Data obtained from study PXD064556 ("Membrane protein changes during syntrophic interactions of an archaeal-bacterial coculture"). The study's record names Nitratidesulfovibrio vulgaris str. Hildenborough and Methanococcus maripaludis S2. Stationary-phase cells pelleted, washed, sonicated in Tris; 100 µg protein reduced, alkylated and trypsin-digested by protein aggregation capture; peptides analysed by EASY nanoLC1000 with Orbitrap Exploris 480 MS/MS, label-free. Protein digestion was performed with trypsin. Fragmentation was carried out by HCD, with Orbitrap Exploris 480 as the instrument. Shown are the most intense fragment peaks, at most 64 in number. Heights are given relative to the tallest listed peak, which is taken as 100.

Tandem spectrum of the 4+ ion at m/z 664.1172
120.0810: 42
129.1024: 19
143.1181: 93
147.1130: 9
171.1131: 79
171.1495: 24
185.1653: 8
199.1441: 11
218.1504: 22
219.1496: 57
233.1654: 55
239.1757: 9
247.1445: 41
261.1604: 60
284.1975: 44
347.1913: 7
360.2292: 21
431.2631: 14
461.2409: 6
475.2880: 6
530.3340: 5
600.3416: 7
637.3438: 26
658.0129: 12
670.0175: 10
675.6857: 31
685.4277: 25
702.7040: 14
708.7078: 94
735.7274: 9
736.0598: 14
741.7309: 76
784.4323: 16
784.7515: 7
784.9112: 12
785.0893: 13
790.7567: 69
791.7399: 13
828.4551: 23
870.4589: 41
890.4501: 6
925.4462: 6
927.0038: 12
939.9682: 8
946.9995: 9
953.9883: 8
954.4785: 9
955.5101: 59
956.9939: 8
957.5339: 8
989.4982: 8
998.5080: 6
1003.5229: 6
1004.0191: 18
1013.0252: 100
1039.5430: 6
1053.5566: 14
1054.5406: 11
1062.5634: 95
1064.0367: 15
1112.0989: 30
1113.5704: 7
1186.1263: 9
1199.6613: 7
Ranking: {"AVIFVVDGLGDRPDKNGNTPLKEAK": 0.99}
Chemical formula: C117H193N33O37 | Monoisotopic mass: 2652.4235 Da | Explained intensity: 84% | Bonds covered: 16 of 24 | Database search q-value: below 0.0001 | Source protein: 2,3-bisphosphoglycerate-independent phosphoglycerate mutase (apgM, Q6LXB3) | Position in protein: 3-27 | Observed mass: 2652.440 Da | Order taken from the database: A1-V2, G10-D11, R12-D14, K15-N16, G17-T19, P20-L21
Marked peaks: [(147.1130, "y1"), (218.1504, "y2"), (347.1913, "y3"), (475.2880, "y4"), (685.4277, "y6"), (957.5339, "y9"), (600.3416, "y11²⁺"), (784.4323, "y14²⁺"), (870.4589, "y16²⁺"), (927.0038, "y17²⁺"), (955.5101, "y18²⁺"), (637.3438, "y18³⁺"), (1013.0252, "y19²⁺"), (675.6857, "y19³⁺"), (1062.5634, "y20²⁺"), (708.7078, "y20³⁺"), (1112.0989, "y21²⁺"), (741.7309, "y21³⁺"), (790.7567, "y22³⁺"), (828.4551, "y23³⁺"), (171.1131, "b2"), (284.1975, "b3"), (431.2631, "b4"), (530.3340, "b5"), (129.1024, "y1-H2O"), (946.9995, "y18-NH3²⁺"), (1004.0191, "y19-H2O²⁺"), (143.1181, "a2"), (171.1495, "VV-CO internal"), (199.1441, "VV internal"), (219.1496, "FV-CO internal"), (233.1654, "IF-CO internal"), (247.1445, "FV internal"), (261.1604, "IF internal"), (360.2292, "VIF internal"), (461.2409, "FVVD internal"), (120.0810, "Imm-F")]